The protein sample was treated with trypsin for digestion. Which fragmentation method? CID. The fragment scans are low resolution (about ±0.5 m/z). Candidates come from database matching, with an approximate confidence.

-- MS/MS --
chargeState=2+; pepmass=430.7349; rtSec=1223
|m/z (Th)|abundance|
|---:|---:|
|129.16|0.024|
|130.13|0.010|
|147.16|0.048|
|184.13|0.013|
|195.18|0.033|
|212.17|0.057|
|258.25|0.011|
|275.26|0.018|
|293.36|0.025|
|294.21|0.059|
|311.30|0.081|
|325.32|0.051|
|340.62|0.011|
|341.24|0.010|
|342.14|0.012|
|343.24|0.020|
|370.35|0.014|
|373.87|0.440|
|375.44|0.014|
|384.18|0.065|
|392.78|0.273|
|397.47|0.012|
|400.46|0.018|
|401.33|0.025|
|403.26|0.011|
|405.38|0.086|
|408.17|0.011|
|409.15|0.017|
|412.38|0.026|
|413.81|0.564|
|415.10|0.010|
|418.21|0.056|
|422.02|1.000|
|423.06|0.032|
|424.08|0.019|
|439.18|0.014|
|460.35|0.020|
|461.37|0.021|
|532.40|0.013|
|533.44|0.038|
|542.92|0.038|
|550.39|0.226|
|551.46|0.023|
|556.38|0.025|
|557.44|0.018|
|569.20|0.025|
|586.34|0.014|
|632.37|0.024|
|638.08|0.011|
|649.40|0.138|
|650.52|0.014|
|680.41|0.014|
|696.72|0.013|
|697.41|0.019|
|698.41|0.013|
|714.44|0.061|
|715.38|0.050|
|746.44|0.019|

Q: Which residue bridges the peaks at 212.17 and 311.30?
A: The residue matching the gap of 99.13 is valine (V), residue mass 99.07.

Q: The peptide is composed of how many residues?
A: 7 amino acid residues.

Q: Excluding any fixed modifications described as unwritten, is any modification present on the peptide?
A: No modifications to list.

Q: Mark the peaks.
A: y1 +K = 147.16 | y4 +QFQ = 550.39 | y5 +V = 649.40 | y5^2 = 325.32 | y6^2 +P = 373.87 | b2 +NP = 212.17 | b3 +V = 311.30 | b6 +QFQ = 714.44 | y1-H2O = 129.16 | y3-NH3 = 405.38 | y5-NH3 = 632.37 | b2-NH3 = 195.18 | b3-H2O = 293.36 | b3-NH3 = 294.21 | precursor-H2O^2 = 422.02 | y4 iso1 = 551.46 | y5 iso1 = 650.52

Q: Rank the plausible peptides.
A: NPVQFQK [firm]

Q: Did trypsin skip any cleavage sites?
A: No, none.

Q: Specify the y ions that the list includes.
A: y1, y4, y5 and y6.